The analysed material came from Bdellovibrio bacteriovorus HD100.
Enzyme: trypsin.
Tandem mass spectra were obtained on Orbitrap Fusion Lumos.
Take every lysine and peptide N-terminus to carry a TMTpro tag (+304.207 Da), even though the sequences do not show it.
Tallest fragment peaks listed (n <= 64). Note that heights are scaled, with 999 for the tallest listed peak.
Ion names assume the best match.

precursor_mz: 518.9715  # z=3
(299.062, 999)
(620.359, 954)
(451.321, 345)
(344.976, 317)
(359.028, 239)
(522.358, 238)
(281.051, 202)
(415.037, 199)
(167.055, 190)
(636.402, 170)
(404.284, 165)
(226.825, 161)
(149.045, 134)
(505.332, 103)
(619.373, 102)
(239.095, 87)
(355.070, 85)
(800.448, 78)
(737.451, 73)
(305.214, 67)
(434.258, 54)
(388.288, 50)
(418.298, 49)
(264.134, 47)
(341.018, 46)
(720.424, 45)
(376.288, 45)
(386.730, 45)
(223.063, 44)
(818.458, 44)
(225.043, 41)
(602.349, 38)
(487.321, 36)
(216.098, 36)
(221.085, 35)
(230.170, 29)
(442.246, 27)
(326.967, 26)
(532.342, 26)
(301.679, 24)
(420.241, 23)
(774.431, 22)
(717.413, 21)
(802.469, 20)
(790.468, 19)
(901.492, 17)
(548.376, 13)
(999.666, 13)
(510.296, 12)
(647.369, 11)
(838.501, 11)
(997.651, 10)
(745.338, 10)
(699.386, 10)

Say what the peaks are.
451.32 → y1
522.36 → y2
636.40 → y3
737.45 → y4
838.50 → y5
404.28 → b1
505.33 → b2
620.36 → b3
717.41 → b4
818.46 → b5
619.37 → y3-NH3
720.42 → y4-NH3
487.32 → b2-H2O
602.35 → b3-H2O
800.45 → b5-H2O
901.49 → b6-H2O
376.29 → a1
790.47 → a5
216.10 → int. TN
305.21 → whole tag

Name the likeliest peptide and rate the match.
VTDPTTNAK, probability 99%

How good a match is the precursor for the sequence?
Using the theoretical m/z of 518.9709, one obtains an error of +1.1 ppm.

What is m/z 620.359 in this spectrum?
Ion: b3. m/z: 620.359. Corresponds to the first 3 residues (VTD), charge 1+.

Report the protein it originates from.
Outer membrane lipoprotein Blc (blc, Q6MH35), residues 90 to 98.